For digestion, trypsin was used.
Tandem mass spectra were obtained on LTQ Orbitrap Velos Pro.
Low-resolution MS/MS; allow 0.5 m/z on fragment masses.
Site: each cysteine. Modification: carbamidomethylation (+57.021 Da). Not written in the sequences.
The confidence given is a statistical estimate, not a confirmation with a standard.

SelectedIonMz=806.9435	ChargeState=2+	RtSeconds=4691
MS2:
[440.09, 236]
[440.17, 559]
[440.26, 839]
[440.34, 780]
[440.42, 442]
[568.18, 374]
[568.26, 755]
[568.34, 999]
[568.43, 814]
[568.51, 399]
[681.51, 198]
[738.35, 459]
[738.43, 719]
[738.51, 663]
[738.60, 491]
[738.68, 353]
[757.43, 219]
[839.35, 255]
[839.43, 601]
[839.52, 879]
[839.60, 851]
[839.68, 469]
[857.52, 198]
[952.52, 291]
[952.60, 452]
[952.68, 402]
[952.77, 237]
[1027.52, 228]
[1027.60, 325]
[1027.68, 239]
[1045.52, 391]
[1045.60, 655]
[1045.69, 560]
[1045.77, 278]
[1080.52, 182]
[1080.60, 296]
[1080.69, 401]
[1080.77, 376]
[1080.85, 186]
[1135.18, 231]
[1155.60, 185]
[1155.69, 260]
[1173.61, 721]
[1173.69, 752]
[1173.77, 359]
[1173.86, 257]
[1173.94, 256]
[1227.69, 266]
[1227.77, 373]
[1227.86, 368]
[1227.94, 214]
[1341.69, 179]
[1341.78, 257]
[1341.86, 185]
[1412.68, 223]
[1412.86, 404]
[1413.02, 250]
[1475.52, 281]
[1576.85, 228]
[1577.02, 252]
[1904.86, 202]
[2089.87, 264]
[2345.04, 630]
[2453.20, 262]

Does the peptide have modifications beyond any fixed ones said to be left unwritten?
Modifications to report: none.

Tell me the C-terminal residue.
Arginine, written R.

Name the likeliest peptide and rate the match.
SLGQFQLTGIQPAPR, confident

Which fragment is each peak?
y4 440.26
y5 568.34
y6 681.51
y7 738.43
b7-17 757.43
y8 839.52
b8-18 857.52
y9 952.60
b10-18 1027.60
b10 1045.60
y10 1080.69
b11-18 1155.69
b11 1173.69
y11 1227.77
b13 1341.78
y13 1412.86

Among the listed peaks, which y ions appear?
y4, y5, y6, y7, y8, y9, y10, y11 and y13.

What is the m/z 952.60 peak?
The ion y9 gives the peak at m/z 952.60; it corresponds to the last 9 residues (LTGIQPAPR), charge 1+.

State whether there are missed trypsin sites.
Count: 0.